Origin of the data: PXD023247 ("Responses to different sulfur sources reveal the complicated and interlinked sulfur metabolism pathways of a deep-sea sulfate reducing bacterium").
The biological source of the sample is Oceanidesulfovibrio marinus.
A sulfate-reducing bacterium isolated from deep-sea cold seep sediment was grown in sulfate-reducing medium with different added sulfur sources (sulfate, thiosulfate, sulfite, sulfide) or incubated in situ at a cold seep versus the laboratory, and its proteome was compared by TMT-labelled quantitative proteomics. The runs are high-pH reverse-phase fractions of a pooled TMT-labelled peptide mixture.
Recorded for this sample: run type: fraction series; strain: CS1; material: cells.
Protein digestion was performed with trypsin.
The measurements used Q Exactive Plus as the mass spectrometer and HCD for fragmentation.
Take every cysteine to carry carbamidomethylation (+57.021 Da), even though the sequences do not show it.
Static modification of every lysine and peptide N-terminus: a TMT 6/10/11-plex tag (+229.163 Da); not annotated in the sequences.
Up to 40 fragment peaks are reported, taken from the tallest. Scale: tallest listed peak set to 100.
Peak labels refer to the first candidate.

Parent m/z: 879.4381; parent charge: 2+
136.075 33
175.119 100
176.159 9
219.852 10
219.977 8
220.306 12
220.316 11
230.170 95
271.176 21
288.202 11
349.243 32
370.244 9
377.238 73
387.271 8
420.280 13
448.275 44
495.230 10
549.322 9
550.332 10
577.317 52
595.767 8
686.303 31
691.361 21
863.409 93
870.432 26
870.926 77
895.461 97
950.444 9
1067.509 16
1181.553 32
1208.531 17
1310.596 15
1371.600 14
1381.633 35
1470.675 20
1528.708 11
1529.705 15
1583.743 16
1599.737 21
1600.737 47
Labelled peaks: {"y1": 175.12, "y2": 288.20, "y3": 387.27, "y4": 550.33, "y8": 895.46, "y10": 1067.51, "y11": 1181.55, "y12": 1310.60, "y13": 1381.63, "b1": 377.24, "b2": 448.28, "b3": 577.32, "b4": 691.36, "b6": 863.41, "b7": 950.44, "b10": 1208.53, "b11": 1371.60, "b12": 1470.68, "b13": 1583.74, "y2-NH3": 271.18, "y3-NH3": 370.24, "a1": 349.24, "a2": 420.28, "a3": 549.32, "precursor-H2O++": 870.43, "precursor-NH3++": 870.93, "immonium Y": 136.08, "intact tag": 230.17}
Best candidate: FAENGDSGSNYVIR [99%]
Mods: only the fixed ones; Formula: C73[13C]4H117N20[15N]O26; Intensity explained: 84%; Cleavages seen: 10 of 13; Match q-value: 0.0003; Protein's organism: Oceanidesulfovibrio marinus; Order taken from the database: G5-D6, G8-N10